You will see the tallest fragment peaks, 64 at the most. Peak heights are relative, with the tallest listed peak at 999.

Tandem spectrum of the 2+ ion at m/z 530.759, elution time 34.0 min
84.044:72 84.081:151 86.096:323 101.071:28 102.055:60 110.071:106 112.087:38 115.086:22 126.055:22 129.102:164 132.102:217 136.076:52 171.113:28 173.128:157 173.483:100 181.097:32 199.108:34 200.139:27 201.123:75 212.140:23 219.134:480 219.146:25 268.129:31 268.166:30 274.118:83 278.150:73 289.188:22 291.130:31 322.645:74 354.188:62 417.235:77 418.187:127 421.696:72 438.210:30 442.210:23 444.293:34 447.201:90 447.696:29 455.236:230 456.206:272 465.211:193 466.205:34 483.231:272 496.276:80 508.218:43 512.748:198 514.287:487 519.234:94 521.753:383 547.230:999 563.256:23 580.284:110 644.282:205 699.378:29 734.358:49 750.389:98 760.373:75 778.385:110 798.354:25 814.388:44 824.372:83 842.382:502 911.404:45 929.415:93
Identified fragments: 547.23 is b4 | 842.38 is b7 | 514.29 is y5 | 219.13 is y2 | 521.75 is precursor-H2O^2+ | 86.10 is imm(L/I) | 483.23 is b4-CH4SO | 456.21 is b8-H2O^2+ | 132.10 is y1 | 644.28 is b5 | 465.21 is b8^2+ | 418.19 is b3 | 778.39 is b7-CH4SO | 580.28 is b5-CH4SO | 519.23 is a4 | 929.42 is b8 | 274.12 is b4^2+ | 824.37 is b7-H2O | 496.28 is y5-H2O | 417.24 is y4 | 201.12 is y2-H2O | 322.65 is b5^2+ | 84.04 is imm(E-H2O) | 421.70 is b7^2+ | 354.19 is b3-CH4SO | 102.06 is imm(E) | 911.40 is b8-H2O | 814.39 is a7 | 112.09 is imm(R-NH3) | 199.11 is int(PT) | 181.10 is int(PT-H2O) | 171.11 is int(PT-CO)
Hits:
* RM(+15.99)NEPPTSL	0.99
Molecular formula: C43H73N13O16S | Matched intensity: 74% | Taxon: Homo sapiens | Observed mass: 1059.503 Da

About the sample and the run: Sample: Homo sapiens. Recorded for this sample: run type: fraction series; strain: SK-N-MC expressing HLA-A*02:01; material: cells; health: Ewing sarcoma; treatment: interferon gamma; dose: 100 IU/mL; time: 24 h; extract: HLA class I peptides (bb7.2 immunoprecipitation); fraction: 4. No protease was used to prepare these peptides. The spectra come from Orbitrap Fusion, and fragmentation was by HCD.